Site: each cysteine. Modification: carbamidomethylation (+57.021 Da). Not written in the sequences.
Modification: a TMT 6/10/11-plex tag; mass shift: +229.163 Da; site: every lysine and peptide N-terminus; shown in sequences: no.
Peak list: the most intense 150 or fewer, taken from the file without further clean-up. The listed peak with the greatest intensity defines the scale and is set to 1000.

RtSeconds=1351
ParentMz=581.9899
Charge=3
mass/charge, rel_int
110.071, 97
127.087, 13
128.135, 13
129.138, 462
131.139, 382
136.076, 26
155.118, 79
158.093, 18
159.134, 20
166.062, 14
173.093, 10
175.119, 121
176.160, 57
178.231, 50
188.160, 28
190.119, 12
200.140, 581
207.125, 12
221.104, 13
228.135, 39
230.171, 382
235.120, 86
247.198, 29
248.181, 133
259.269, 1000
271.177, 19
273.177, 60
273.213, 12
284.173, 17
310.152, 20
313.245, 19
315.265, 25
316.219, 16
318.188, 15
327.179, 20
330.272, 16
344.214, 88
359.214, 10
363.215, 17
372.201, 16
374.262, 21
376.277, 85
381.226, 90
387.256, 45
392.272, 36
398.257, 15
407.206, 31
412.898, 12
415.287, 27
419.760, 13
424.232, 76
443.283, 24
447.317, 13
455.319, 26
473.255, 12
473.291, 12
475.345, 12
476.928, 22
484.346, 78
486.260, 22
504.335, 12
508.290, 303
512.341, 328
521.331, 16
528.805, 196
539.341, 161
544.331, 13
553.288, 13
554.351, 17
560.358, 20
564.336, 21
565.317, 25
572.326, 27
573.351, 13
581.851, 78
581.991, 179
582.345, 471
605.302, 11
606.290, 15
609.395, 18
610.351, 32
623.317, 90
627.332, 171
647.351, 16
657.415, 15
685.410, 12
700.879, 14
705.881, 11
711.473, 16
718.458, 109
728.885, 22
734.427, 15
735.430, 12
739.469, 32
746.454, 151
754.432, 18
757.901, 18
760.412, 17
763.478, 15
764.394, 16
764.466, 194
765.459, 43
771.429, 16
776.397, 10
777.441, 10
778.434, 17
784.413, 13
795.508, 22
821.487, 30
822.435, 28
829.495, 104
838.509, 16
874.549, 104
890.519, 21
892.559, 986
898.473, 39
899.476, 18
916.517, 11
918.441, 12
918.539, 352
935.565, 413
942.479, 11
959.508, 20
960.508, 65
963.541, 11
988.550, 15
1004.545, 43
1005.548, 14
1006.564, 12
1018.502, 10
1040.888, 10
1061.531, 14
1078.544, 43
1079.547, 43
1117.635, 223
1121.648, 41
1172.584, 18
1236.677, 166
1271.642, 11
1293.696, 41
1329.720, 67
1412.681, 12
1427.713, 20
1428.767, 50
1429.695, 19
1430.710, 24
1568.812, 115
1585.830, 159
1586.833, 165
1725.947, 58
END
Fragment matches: 175.119 = y1 +R; 508.290 = y4 +GYI; 623.317 = y5 +D; 1117.635 = y7 +HK; 1329.720 = y9 +PD; 700.879 = y10^2 +A; 344.214 = b1 +N; 627.332 = b4 +APD; 764.394 = b5 +H; 1121.648 = b6 +K; 1236.677 = b7 +D; 1293.696 = b8 +G; 647.351 = b8^2; 728.885 = b9^2 +Y; 158.093 = y1-NH3; 271.177 = y2-NH3; 605.302 = y5-H2O; 606.290 = y5-NH3; 963.541 = y6-NH3; 316.219 = a1; 387.256 = a2; 581.991 = precursor^3; 110.071 = immonium H; 136.076 = immonium Y; 230.171 = intact tag; 128.135 = reporter; 129.138 = reporter; 131.139 = reporter
Candidate: NAPDHKDGYIR [confident]
Formula: C71[13C]8H124N20[15N]2O22
Bonds covered: 9 of 10
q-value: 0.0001
Taxon: Bacillus subtilis
Order taken from the database: P3-D4

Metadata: The origin of the sample is Bacillus subtilis PY79. Recorded for this sample: strain: PY79; material: mature spores; extract: high pH reversed-phase peptide fraction; fraction: 3. The sample was digested using trypsin. Instrument used: Orbitrap Fusion.